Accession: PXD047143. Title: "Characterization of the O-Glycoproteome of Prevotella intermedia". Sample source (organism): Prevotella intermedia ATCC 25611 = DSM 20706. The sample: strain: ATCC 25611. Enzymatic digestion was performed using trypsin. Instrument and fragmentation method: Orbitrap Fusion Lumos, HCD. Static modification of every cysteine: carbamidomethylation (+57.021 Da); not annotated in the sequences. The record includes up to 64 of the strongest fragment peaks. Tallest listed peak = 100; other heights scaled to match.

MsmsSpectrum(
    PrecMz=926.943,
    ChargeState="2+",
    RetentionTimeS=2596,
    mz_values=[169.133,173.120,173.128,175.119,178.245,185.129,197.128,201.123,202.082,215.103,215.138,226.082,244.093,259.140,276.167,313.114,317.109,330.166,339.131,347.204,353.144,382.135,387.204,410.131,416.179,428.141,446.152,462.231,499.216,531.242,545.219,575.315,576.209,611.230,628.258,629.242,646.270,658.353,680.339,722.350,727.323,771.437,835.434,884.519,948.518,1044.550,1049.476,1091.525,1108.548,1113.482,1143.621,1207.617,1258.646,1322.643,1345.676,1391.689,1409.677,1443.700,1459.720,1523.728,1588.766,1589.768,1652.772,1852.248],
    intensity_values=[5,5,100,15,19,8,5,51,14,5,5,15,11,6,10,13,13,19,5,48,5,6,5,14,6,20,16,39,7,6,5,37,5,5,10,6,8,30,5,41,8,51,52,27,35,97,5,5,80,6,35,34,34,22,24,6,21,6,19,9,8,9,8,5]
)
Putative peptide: SIENSDVCILM[Oxidation]IDATR
Est. probability: 99%
Close rivals: n/a
Formula: C75H129N21O29S2
Share of listed intensity explained: 87%
Cleavages seen: 14 of 15
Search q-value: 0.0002
Species: Prevotella intermedia
Order taken from the database: S1-I2
Interpreted peaks: [(175.119, "y1 +R"), (276.167, "y2 +T"), (347.204, "y3 +A"), (462.231, "y4 +D"), (575.315, "y5 +I"), (722.350, "y6 +M[Oxidation]"), (835.434, "y7 +L"), (948.518, "y8 +I"), (1108.548, "y9 +C"), (1207.617, "y10 +V"), (1322.643, "y11 +D"), (1409.677, "y12 +S"), (1523.728, "y13 +N"), (1652.772, "y14 +E"), (201.123, "b2 +SI"), (330.166, "b3 +E"), (531.242, "b5 +NS"), (646.270, "b6 +D"), (259.140, "y2-NH3"), (658.353, "y6-CH4SO"), (771.437, "y7-CH4SO"), (884.519, "y8-CH4SO"), (1044.550, "y9-CH4SO"), (1091.525, "y9-NH3"), (1143.621, "y10-CH4SO"), (1258.646, "y11-CH4SO"), (1345.676, "y12-CH4SO"), (1459.720, "y13-CH4SO"), (1588.766, "y14-CH4SO"), (628.258, "b6-H2O"), (629.242, "b6-NH3"), (727.323, "b7-H2O"), (173.128, "a2"), (202.082, "internal NS"), (215.103, "internal DV"), (226.082, "internal EN-H2O"), (244.093, "internal EN"), (317.109, "internal NSD"), (387.204, "internal CIL"), (416.179, "internal NSDV"), (446.152, "internal ENSD"), (1589.768, "y14-CH4SO isotope")]